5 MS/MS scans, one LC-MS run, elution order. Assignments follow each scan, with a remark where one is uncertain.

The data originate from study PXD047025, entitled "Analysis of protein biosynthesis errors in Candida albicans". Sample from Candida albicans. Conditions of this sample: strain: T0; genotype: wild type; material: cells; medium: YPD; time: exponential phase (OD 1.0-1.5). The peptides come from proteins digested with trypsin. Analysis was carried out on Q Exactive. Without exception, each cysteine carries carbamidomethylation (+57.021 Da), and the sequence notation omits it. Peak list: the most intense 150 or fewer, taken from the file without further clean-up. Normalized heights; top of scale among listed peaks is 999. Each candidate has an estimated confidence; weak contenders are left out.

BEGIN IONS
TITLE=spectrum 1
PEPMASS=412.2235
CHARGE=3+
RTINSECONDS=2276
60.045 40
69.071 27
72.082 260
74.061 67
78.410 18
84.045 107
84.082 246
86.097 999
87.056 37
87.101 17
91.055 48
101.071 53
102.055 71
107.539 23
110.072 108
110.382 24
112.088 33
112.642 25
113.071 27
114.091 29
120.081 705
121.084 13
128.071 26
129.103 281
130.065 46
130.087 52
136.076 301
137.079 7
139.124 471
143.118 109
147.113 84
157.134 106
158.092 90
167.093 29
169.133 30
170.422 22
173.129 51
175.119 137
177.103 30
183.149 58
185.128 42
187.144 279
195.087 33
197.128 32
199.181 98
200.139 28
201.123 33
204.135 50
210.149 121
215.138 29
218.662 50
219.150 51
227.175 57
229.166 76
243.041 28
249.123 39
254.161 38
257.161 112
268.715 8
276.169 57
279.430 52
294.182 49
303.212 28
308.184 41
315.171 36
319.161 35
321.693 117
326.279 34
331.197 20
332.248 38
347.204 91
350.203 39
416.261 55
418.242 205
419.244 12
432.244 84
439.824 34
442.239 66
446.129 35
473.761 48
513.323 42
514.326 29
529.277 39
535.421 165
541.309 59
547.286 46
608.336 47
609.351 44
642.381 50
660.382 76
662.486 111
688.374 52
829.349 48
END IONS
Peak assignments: [(72.08, "imm. V"), (74.06, "imm. T"), (84.05, "imm. E-H2O"), (102.06, "imm. E"), (112.09, "imm. R-NH3"), (120.08, "imm. F"), (121.08, "imm. F isotope"), (129.10, "a2"), (158.09, "y1-NH3"), (175.12, "y1"), (276.17, "y2"), (347.20, "y3"), (418.24, "y4"), (419.24, "y4 isotope"), (442.24, "b4"), (529.28, "y5-H2O"), (541.31, "b5"), (547.29, "y5"), (660.38, "a6"), (688.37, "b6")]
Rank 1: GVREVFEAATR
Confidence in the match: probable, 95%

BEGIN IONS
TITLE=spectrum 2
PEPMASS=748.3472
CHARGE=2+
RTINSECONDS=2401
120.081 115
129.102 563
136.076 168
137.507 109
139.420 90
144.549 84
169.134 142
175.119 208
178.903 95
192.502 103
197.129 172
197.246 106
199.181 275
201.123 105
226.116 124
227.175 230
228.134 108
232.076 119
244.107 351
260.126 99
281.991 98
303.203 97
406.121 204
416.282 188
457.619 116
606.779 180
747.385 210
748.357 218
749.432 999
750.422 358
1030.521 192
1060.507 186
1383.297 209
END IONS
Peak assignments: none made
Rank 1: no peptide assigned

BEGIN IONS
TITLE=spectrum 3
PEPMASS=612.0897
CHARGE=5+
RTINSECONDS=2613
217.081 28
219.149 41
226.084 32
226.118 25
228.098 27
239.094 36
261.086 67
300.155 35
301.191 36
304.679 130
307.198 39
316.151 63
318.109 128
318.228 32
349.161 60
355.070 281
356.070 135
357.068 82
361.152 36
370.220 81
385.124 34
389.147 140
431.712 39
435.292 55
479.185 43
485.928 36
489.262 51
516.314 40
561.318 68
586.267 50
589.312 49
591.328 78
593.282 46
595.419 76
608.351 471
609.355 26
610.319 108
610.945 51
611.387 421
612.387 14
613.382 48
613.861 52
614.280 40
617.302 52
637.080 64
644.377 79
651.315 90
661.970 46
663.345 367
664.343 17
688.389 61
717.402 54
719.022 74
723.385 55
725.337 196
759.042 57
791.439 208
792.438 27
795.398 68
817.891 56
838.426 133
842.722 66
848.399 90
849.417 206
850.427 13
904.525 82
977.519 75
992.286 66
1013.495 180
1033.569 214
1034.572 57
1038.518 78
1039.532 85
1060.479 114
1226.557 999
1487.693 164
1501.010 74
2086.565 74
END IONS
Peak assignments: [(304.68, "y5²⁺"), (591.33, "y5-NH3"), (608.35, "y5"), (609.36, "y5 isotope"), (723.39, "y6"), (848.40, "b16²⁺"), (1038.52, "y9")]
Rank 1: VATSGVENSTQIHSHFCYSDLDPNHIK
Confidence in the match: possible, 60%

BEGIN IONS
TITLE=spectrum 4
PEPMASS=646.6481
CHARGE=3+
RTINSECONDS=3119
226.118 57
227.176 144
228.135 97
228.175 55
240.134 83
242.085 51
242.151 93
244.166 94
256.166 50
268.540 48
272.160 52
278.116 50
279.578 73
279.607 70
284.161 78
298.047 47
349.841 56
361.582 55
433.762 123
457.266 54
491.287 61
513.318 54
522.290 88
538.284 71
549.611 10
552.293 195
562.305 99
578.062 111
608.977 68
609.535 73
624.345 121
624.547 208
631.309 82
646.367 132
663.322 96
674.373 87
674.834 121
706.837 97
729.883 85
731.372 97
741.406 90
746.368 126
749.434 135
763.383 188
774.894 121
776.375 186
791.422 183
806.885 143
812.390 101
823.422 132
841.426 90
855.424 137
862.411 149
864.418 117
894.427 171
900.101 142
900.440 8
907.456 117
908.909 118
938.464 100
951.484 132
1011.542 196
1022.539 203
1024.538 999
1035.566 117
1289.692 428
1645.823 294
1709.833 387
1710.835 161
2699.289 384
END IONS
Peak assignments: [(513.32, "y4-H2O"), (663.32, "y11²⁺"), (674.83, "y12-CH4SO²⁺"), (706.84, "y12²⁺"), (763.38, "y13²⁺"), (774.89, "y14-CH4SO²⁺"), (806.89, "y14²⁺"), (823.42, "y15-CH4SO²⁺"), (855.42, "y15²⁺"), (862.41, "y7-NH3"), (1709.83, "y15"), (1710.84, "y15 isotope")]
Rank 1: DLPSLSAIDM(+15.99)NSM(+15.99)IKDR
Confidence in the match: probable, 90%

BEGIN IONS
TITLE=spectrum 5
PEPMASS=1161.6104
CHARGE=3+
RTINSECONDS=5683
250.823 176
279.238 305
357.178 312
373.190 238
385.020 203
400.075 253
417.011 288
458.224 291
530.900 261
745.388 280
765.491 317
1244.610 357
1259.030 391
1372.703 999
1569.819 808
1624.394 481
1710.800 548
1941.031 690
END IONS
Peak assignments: [(357.18, "b3"), (373.19, "internal QPF"), (458.22, "b4"), (1372.70, "y12"), (1941.03, "y17")]
Rank 1: (+42.01)-SNLTPIATYNLALQPFQPVPAIEDDFPISIR
Confidence in the match: possible, 60%